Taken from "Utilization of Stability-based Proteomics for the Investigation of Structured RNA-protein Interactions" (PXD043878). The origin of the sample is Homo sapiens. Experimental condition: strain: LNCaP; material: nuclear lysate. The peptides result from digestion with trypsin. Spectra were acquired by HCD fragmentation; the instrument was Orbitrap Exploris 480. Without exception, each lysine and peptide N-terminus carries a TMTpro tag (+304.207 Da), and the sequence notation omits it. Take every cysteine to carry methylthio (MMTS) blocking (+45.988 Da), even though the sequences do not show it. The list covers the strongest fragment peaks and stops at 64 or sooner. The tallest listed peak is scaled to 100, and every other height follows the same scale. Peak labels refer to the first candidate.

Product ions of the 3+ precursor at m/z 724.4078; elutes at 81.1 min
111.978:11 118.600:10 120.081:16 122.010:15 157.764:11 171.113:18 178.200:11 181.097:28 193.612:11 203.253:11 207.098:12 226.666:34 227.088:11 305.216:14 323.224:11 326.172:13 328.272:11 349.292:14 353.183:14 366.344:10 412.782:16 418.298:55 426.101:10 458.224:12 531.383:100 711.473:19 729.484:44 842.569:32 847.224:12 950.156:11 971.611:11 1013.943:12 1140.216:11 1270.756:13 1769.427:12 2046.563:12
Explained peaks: {"y2": 207.10, "b1": 418.30, "b2": 531.38, "b4": 729.48, "b5": 842.57, "b6": 971.61, "b9": 1270.76, "y5-H2O": 458.22, "b4-H2O": 711.47, "internal-GL": 171.11, "intact tag": 305.22}
Proposed sequence: IIPTLEEGLQLPSPTATS
Est. probability: 90%
Modified residues: only the fixed ones; Elemental formula: C91[13C]7H164N20[15N]2O32; Theoretical neutral mass: 2170.2058 Da; Precursor mass error: -1.9 ppm; Share of listed intensity explained: 49%; Cleavages seen: 7 of 17; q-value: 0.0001; Source protein: Heterogeneous nuclear ribonucleoprotein K (HNRNPK, P61978); Organism: Homo sapiens; Neutral mass: 2170.202 Da; Order taken from the database: P3-T4, E7-L9, Q10-A16, T17-S18